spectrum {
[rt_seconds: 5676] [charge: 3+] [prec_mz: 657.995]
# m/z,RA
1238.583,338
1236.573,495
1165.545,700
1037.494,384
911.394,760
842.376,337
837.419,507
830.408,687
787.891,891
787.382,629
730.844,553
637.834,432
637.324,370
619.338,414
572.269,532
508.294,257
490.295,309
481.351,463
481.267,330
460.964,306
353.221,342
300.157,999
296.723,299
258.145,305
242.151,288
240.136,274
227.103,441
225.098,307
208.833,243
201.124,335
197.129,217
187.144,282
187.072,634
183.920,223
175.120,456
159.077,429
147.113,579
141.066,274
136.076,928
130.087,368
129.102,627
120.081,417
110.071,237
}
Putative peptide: ADLVISHAGAGSC[+58.0055]LETLEK, probability 0.99
Calculated mass: 1970.9619 Da | Cleavages seen: 10 of 18 | Protein match: UDP-N-acetylglucosamine transferase subunit ALG13 (ALG13, Q9NP73) | Protein positions: 74-92 | Measured neutral mass: 1970.963 Da | Order taken from the database: A1-D2, S6-H7, G9-A10, G11-L14, T16-E18
Peak labels: immonium H at 110.071, y1-H2O+ at 129.102, y1-NH3+ at 130.087, y1+ at 147.113, a2+ at 159.077, b2+ at 187.072, y2-H2O+ at 258.145, b3+ at 300.157, y4+ at 490.295, y5+ at 619.338, y14++ at 730.844, y15++ at 787.382, y15++ M+1 at 787.891, y9+ at 1037.494, y11+ at 1165.545, y12+ at 1236.573

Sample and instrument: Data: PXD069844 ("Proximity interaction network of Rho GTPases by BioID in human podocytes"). The sample was sourced from Homo sapiens. The sample: material: immortalized podocytes, streptavidin pulldown; treatment: BioID bait Rac1; genotype: wild type. Peptides were generated by digestion with trypsin. Instrument: Orbitrap Fusion.